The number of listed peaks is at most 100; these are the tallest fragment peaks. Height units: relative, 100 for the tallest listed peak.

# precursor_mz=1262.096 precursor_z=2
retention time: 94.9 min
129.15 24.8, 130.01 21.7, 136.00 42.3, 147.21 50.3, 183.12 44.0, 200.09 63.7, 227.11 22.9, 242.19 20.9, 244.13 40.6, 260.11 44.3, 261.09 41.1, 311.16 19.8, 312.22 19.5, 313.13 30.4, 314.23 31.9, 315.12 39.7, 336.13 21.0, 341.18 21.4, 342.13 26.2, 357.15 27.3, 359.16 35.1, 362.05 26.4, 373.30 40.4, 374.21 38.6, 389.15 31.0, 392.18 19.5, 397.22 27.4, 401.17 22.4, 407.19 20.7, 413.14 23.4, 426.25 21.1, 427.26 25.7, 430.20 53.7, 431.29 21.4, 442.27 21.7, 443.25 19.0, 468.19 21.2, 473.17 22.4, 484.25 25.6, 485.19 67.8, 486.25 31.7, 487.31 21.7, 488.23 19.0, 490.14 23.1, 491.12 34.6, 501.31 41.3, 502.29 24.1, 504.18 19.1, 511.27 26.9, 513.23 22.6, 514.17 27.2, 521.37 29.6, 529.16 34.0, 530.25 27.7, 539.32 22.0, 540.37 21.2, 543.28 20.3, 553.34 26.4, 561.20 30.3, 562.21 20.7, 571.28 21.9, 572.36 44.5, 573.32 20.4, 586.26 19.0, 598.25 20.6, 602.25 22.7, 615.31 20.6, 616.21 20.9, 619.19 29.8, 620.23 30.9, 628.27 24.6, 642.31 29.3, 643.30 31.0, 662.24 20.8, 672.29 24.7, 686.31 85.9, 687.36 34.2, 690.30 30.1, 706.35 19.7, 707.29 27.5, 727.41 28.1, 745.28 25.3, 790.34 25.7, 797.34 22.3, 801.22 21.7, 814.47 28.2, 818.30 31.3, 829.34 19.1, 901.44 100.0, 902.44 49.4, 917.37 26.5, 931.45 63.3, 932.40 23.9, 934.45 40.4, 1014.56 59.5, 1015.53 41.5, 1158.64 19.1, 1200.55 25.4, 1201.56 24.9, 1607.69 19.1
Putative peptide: AQDDMEQVYDQWLSQNAQLIK (prob. 0.99)
Formula: C109H167N29O38S
Share of listed intensity explained: 40%
Bond coverage: 17 of 20
Residues the ladder does not order: A1-Q2, Y9-Q11
Annotated peaks: y1-18 = 129.15; immonium Y = 136.00; y1 = 147.21; b2-17 = 183.12; b2 = 200.09; y2-18 = 242.19; y2 = 260.11; b3 = 315.12; y3 = 373.30; b4-17 = 413.14; b4 = 430.20; b4 isotope = 431.29; y4 = 501.31; b5 = 561.20; y5 = 572.36; y5 isotope = 573.32; a6 = 662.24; b6-18 = 672.29; y6 = 686.31; y6 isotope = 687.36; b6 = 690.30; a7 = 790.34; b7-17 = 801.22; y7 = 814.47; b7 = 818.30; y8 = 901.44; y8 isotope = 902.44; b8 = 917.37; y9 = 1014.56; y9 isotope = 1015.53; y10 = 1200.55

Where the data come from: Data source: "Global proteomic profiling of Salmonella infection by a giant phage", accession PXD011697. Derived from Salmonella phage SPN3US. Recorded for this sample: material: cells; medium: M9CA medium with glucose. The digest was prepared with trypsin. Instrument: Orbitrap Fusion Lumos. Fragment tolerance: 0.5 m/z.